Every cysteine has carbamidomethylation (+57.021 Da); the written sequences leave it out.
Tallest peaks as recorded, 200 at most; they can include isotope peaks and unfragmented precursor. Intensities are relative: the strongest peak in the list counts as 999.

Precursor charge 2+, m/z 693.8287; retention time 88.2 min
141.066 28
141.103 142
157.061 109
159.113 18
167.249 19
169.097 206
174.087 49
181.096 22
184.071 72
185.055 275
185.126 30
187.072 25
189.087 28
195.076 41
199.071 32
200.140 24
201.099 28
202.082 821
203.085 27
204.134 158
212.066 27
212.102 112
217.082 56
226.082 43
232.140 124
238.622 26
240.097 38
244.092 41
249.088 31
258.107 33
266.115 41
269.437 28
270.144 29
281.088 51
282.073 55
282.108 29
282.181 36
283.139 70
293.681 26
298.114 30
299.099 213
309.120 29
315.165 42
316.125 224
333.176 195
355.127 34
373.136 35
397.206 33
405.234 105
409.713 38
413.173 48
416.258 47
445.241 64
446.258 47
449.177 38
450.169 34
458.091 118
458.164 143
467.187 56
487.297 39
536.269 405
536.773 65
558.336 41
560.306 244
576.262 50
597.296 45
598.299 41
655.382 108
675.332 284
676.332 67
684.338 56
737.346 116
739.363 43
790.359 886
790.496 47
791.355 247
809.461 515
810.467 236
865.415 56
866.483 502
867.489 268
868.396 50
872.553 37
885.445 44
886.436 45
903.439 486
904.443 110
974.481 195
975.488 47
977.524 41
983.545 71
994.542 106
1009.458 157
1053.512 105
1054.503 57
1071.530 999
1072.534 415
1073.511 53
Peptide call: NSNPALN(deam)DNLEKG
Conf.: 99%
Molecular formula: C56H91N17O24
Monoisotopic mass: 1385.6423 Da
Share of listed intensity explained: 60%
Measured neutral mass: 1385.643 Da
Stretches of unproven order: N1-S2, K12-G13
Peaks accounted for:
| m/z | ion |
|---|---|
| 204.13 | y2 |
| 333.18 | y3 |
| 446.26 | y4 |
| 560.31 | y5 |
| 675.33 | y6 |
| 790.36 | y7 |
| 903.44 | y8 |
| 974.48 | y9 |
| 1071.53 | y10 |
| 536.27 | y10 2+ |
| 202.08 | b2 |
| 316.13 | b3 |
| 413.17 | b4 |
| 597.30 | b6 |
| 315.17 | y3-H2O |
| 1053.51 | y10-H2O |
| 184.07 | b2-H2O |
| 185.06 | b2-NH3 |
| 298.11 | b3-H2O |
| 299.10 | b3-NH3 |
| 467.19 | b5-NH3 |
| 174.09 | a2 |
| 141.10 | internal PA-CO |
| 169.10 | internal PA |
| 212.10 | internal NP |
| 282.18 | internal PAL |
| 283.14 | internal NPA |
| 397.21 | internal PALN(deam) |
| 203.09 | b2 13C |
| 536.77 | y10 2+ 13C |
| 676.33 | y6 13C |
| 904.44 | y8 13C |
| 975.49 | y9 13C |
| 1072.53 | y10 13C |

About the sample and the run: The sample material stems from Homo sapiens. The study develops improved snoRNA-based (47snoMEN) vectors for gene knock-down and protein replacement in human cells. SILAC proteomics compared the steady-state proteome of a stable U2OS GFP-SMN1 protein replacement line made with the 47snoMEN vector against the parental U2OS line, in three independent experiments with peptide fractionation. Sample details: strain: U2OS; material: whole cell lysate; method: SILAC (light vs heavy arginine), Q Exactive Top10 DDA. Fragmentation was done with HCD.